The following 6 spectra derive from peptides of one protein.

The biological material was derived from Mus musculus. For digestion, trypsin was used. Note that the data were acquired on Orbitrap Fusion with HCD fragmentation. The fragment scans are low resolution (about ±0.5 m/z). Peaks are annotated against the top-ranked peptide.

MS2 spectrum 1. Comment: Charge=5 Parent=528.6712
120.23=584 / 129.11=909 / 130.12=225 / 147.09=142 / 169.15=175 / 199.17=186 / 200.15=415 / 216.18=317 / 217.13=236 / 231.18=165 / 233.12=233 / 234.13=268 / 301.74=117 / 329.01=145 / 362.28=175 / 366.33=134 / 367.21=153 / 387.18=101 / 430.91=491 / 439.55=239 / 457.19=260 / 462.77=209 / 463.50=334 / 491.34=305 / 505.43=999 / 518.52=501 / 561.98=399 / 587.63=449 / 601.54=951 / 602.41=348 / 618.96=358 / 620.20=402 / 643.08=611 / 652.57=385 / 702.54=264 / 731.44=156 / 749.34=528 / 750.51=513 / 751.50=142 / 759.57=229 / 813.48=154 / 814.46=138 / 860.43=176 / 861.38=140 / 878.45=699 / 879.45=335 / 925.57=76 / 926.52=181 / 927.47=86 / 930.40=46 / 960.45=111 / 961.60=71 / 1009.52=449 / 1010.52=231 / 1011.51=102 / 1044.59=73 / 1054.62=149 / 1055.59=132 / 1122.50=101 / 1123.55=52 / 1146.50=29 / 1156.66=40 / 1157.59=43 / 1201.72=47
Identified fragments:
147.09	y1
234.13	y2
362.28	y3
491.34	y4
620.20	y5
749.34	y6
878.45	y7
1009.52	y8
505.43	y8²⁺
1122.50	y9
561.98	y9²⁺
618.96	y10²⁺
925.57	b8
463.50	b8²⁺
1054.62	b9
1201.72	b10
601.54	b10²⁺
702.54	b12²⁺
759.57	b13²⁺
129.11	y1-H2O
216.18	y2-H2O
731.44	y6-H2O
860.43	y7-H2O
643.08	b11-H2O²⁺
120.23	imm F
879.45	y7 13C
1123.55	y9 13C
Peptide candidates: {"KLLEDRVAEFTTNLMEEEEKSK": "very high"}

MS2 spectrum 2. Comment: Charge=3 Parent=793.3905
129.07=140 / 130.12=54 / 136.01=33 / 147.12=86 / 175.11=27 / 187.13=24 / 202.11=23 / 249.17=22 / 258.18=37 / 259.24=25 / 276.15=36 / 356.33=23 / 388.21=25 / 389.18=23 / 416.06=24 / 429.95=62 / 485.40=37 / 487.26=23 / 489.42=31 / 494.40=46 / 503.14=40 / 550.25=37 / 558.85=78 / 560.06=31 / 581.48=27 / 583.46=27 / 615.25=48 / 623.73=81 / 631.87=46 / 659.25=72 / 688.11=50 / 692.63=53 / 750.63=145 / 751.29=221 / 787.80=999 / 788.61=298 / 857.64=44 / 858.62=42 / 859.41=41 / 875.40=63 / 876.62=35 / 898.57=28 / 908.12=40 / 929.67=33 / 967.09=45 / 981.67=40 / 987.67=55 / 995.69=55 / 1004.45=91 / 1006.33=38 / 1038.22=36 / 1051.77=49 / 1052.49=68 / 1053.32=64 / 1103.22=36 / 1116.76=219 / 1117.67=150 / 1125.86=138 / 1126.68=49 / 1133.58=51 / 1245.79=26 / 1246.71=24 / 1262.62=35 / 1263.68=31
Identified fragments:
147.12	y1
276.15	y2
987.67	y8
1245.79	y10
623.73	y10²⁺
202.11	b2
875.40	b7
1004.45	b8
1133.58	b9
1262.62	b10
631.87	b10²⁺
995.69	b16²⁺
129.07	y1-H2O
258.18	y2-H2O
487.26	b4-H2O
1116.76	b18²⁺ or y9
1246.71	y10 13C
1263.68	b10 13C
Peptide candidates: {"NSFREQLEEEEEAKRNLEK": "very high"}

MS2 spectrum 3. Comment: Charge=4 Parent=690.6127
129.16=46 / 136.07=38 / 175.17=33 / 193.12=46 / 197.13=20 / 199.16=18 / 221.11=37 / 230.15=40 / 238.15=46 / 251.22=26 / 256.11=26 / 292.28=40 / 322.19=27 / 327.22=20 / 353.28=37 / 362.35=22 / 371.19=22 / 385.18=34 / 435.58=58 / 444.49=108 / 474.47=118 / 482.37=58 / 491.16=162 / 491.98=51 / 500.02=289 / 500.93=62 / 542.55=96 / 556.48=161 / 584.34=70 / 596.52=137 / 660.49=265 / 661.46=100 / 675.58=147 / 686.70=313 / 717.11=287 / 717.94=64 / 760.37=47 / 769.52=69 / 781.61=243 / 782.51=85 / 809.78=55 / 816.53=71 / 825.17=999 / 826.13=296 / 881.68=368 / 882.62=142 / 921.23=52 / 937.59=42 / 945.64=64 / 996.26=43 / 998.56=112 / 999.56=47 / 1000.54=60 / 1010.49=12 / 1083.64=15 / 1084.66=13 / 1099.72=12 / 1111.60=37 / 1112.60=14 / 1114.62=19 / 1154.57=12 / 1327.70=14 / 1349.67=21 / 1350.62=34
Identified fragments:
175.17	y1
353.28	y6²⁺
474.47	y8²⁺
596.52	y10²⁺
660.49	y11²⁺
717.11	y12²⁺
781.61	y13²⁺
825.17	y14²⁺
881.68	y15²⁺
945.64	y16²⁺
996.26	y17²⁺
769.52	b6
385.18	b6²⁺
998.56	b8
500.02	b8²⁺
1111.60	b9
556.48	b9²⁺
1327.70	b11
999.56	b8 13C
1112.60	b9 13C
Peptide candidates: {"KIRELETQISELQEDLESERASR": "very high"}

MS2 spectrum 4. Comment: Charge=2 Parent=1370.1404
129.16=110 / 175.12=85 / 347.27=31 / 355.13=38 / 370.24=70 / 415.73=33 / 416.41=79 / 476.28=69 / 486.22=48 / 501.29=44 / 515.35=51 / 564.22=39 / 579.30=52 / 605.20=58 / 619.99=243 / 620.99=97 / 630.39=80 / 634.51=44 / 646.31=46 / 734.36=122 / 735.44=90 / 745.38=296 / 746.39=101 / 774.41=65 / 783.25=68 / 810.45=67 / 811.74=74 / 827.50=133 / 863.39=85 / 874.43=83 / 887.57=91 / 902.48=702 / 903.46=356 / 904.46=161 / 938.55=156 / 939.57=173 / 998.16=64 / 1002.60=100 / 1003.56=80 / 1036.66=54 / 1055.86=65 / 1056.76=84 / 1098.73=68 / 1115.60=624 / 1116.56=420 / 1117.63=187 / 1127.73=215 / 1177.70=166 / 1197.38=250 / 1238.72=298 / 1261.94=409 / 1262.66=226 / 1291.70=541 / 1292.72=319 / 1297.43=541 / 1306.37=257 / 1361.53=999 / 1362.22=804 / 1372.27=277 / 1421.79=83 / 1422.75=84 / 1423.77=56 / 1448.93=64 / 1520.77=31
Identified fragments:
347.27	y3
476.28	y4
605.20	y5
734.36	y6
863.39	y7
998.16	y16²⁺
370.24	b3
501.29	b4
630.39	b5
745.38	b6
874.43	b7
1002.60	b8
1197.38	b19²⁺
1261.94	b20²⁺
1297.43	b21²⁺
129.16	y1-H2O
1098.73	b9-H2O
1361.53	precursor-H2O²⁺
746.39	b6 13C
1003.56	b8 13C
Peptide candidates: {"LKQMEDEKNSFREQLEEEEEAK": "very high"}

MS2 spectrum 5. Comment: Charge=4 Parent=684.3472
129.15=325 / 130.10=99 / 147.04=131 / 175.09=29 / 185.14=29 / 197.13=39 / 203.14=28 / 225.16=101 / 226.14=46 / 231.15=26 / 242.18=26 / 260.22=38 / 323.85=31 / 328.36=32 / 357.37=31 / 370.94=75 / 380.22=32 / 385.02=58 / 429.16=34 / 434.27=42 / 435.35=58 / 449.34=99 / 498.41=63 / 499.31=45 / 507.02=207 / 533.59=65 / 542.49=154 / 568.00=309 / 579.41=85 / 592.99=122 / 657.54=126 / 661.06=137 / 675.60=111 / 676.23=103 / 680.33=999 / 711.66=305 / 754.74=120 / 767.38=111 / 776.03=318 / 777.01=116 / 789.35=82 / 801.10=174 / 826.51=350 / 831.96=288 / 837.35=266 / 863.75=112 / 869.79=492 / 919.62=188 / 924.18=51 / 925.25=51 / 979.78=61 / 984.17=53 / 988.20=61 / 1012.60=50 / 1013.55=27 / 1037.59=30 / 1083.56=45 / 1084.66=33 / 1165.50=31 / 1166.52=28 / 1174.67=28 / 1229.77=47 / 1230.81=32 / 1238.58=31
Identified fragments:
147.04	y1
260.22	y2
434.27	y4
568.00	y10²⁺
661.06	y12²⁺
711.66	y13²⁺
776.03	y14²⁺
826.51	y15²⁺
919.62	y17²⁺
984.17	y18²⁺
789.35	y21³⁺
831.96	y22³⁺
869.79	y23³⁺
328.36	b5²⁺
449.34	b7²⁺
1012.60	b8
507.02	b8²⁺
1083.56	b9
542.49	b9²⁺
592.99	b10²⁺
657.54	b11²⁺
801.10	b14²⁺
129.15	y1-H2O
225.16	b2-NH3
863.75	b23³⁺ or y23-H2O³⁺
1013.55	b8 13C
1084.66	b9 13C
Peptide candidates: {"KLQRELEDATETADAMNREVSSLK": "very high"}

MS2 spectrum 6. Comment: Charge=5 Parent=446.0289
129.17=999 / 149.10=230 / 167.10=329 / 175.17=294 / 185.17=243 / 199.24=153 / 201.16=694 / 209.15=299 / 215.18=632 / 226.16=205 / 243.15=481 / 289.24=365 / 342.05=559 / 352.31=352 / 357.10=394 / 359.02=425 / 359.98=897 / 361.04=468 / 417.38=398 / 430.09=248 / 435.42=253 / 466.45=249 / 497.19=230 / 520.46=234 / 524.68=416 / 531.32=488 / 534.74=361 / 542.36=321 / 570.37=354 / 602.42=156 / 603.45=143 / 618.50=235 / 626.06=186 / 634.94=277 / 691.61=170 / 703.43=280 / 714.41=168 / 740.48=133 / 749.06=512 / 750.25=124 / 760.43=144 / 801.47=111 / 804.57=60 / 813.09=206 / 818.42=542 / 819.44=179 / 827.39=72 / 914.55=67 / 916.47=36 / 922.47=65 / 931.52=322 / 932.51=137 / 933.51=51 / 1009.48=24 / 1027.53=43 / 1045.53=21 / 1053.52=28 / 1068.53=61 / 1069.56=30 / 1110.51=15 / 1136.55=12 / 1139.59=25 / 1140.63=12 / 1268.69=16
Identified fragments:
175.17	y1
289.24	y2
417.38	y3
209.15	y3²⁺
531.32	y4
602.42	y5
703.43	y6
352.31	y6²⁺
818.42	y7
931.52	y8
466.45	y8²⁺
1068.53	y9
534.74	y9²⁺
357.10	y9³⁺
1139.59	y10
570.37	y10²⁺
1268.69	y11
634.94	y11²⁺
691.61	y12²⁺
749.06	y13²⁺
618.50	y16³⁺
243.15	b2
801.47	y7-NH3
914.55	y8-NH3
626.06	y11-H2O²⁺
226.16	b2-NH3
827.39	b7-H2O
215.18	a2
542.36	y14³⁺ or b14³⁺
813.09	y14²⁺ or b14²⁺
819.44	y7 13C
932.51	y8 13C
Peptide candidates: {"LEMDLKDLEAHIDTANKNR": "very high"}

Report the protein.
Myosin-9 (Myh9, Q8VDD5).